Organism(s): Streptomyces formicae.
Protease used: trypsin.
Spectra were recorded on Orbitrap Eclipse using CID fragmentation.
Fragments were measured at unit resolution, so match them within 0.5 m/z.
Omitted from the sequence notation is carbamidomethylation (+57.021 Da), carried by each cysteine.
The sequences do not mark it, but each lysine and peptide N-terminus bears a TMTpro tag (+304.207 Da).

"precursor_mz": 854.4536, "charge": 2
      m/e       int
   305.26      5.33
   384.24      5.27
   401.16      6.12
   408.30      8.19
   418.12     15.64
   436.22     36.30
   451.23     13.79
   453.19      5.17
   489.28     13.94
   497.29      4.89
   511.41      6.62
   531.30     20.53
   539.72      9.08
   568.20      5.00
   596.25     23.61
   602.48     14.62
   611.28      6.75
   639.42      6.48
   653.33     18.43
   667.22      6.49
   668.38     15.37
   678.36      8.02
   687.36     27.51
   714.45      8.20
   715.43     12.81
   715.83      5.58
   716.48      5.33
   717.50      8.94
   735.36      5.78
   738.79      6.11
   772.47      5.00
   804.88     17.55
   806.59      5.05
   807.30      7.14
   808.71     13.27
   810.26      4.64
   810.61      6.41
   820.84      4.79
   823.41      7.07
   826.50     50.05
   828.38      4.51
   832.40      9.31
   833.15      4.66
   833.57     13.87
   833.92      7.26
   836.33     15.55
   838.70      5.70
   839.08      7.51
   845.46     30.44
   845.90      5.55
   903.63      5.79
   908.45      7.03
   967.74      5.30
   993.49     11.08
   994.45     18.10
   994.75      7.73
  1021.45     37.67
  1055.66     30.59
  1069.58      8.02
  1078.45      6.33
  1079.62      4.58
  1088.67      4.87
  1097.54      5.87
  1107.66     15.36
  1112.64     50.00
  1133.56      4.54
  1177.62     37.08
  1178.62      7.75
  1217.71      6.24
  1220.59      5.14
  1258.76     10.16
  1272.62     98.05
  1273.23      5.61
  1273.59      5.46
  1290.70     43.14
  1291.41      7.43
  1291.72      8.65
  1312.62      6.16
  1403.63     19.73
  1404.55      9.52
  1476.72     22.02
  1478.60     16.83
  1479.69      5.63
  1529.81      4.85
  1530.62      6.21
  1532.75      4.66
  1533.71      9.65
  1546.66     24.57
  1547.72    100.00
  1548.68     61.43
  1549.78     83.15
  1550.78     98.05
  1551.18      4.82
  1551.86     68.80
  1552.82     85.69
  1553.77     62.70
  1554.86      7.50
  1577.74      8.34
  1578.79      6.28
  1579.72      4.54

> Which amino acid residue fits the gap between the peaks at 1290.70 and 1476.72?
The observed gap, 186.02, agrees with the residue mass of tryptophan (W), 186.08.

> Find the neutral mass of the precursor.
Subtract 1.00728 from the m/z and multiply the result by 2: 1706.893 Da.

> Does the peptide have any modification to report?
No reportable modification.

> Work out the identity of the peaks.
401.16 (y3-NH3) | 408.30 (a1) | 418.12 (y3) | 436.22 (b1) | 531.30 (y4) | 568.20 (a2) | 596.25 (b2) | 653.33 (b3) | 687.36 (y6) | 823.41 (a5) | 845.46 (precursor-H2O^2) | 908.45 (b6) | 993.49 (a7) | 1021.45 (b7) | 1055.66 (y10) | 1078.45 (b8) | 1079.62 (b8+i) | 1112.64 (y11) | 1177.62 (b9) | 1178.62 (b9+i) | 1272.62 (y12) | 1290.70 (b10) | 1476.72 (b11) | 1533.71 (b12)

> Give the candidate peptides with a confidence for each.
MCGPTGIGVLWGR (99%)

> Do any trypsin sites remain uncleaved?
None present.